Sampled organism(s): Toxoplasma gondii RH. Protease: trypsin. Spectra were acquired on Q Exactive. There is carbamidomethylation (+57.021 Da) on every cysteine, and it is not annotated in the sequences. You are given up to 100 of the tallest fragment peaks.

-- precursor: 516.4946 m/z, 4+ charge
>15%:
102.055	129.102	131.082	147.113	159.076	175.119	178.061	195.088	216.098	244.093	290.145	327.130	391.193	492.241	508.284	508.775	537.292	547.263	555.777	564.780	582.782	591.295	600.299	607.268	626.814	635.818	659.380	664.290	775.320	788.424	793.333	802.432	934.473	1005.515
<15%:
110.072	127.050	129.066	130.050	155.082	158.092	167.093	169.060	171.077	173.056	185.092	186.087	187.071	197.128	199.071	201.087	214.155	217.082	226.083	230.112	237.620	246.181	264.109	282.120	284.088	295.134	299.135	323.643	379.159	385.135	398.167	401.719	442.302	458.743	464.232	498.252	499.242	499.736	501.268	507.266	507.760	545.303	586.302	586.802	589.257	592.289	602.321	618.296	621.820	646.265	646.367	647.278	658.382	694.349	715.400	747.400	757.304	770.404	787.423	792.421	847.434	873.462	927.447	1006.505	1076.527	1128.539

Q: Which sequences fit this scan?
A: GHSVRPPAPGGDAAEGDTTDR
Confidence: firm

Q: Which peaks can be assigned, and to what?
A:
E immonium: 102.055
H immonium: 110.072
PG internal: 155.082
y1-NH3: 158.092
DA-CO internal: 159.076
a2: 167.093
GD internal: 173.056
y1: 175.119
DA internal: 187.071
b2: 195.088
DT-H2O internal: 199.071
AE internal: 201.087
DT internal: 217.082
y4-H2O^2: 237.620
GDA internal: 244.093
b3-H2O: 264.109
b3: 282.120
y2: 290.145
y5-H2O^2: 295.134
y6-H2O^2: 323.643
PGGD internal: 327.130
y3: 391.193
PGGDA internal: 398.167
b8^2: 401.719
y4: 492.241
b11^2: 507.266
b5: 537.292
b12-H2O^2: 555.777
b12^2: 564.780
y5-H2O: 589.257
b13-H2O^2: 591.295
b13^2: 600.299
y5: 607.268
b14-H2O^2: 626.814
b14^2: 635.818
y6: 664.290
y7-H2O: 775.320
y7: 793.333
b8: 802.432